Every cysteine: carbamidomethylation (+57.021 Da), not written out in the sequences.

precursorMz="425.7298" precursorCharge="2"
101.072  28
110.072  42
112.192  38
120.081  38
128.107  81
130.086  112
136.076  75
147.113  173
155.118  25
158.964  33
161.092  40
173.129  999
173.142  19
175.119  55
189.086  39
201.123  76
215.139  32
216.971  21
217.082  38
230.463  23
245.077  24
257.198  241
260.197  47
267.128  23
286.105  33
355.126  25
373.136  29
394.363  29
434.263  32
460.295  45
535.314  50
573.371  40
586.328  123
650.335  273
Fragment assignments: 147.113 [y1] | 260.197 [y2] | 434.263 [y4] | 535.314 [y5] | 650.335 [y6] | 201.123 [b2] | 130.086 [y1-NH3] | 173.129 [a2] | 161.092 [int. TS-CO] | 189.086 [int. TS] | 217.082 [int. DT]
Proposed peptide: SLDTSSLK [0.99]
Mods: none | Calculated mass: 849.4444 Da | Share of listed intensity explained: 63% | Protein match: Metallo-beta-lactamase (TPE_1734, S6A0J0)

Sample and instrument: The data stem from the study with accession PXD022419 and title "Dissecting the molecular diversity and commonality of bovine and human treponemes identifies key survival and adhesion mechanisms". The sample: organism: Treponema pedis; material: cell pellet. Proteins were proteolysed with trypsin. Note that the instrument was Q Exactive.